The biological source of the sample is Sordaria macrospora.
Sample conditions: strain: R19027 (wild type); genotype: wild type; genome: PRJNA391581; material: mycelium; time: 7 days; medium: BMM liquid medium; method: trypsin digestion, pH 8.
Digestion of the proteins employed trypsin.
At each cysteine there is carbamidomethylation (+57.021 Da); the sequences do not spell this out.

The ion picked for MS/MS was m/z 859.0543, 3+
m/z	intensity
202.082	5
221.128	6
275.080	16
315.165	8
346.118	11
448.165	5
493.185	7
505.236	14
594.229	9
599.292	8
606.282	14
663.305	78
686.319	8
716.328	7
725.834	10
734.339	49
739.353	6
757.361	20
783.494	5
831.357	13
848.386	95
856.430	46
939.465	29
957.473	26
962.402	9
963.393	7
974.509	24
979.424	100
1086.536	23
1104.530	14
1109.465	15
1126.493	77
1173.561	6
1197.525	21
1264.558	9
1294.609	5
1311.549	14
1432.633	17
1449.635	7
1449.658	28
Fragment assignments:
505.236  y4+
606.282  y5+
663.305  y6+
734.339  y7+
848.386  y8+
979.424  y9+
1126.493  y10+
1197.525  y11+
202.082  b2+
315.165  b3+
599.292  b5+
686.319  b6+
757.361  b7+
856.430  b8+
957.473  b9+
1104.530  b10+
1449.658  b13+
716.328  y7-H2O+
831.357  y8-NH3+
962.402  y9-NH3+
1109.465  y10-NH3+
739.353  b7-H2O+
939.465  b9-H2O+
1086.536  b10-H2O+
1432.633  b13-NH3+
275.080  int CN
346.118  int CNA
493.185  int FCNA
Interpretation: NSIFHSAVTFCNAFMNAGTTNDR
Probability correct: 99%
Molecular formula: C109H163N33O36S2; Bonds covered: 16 of 22; Neutral mass: 2574.141 Da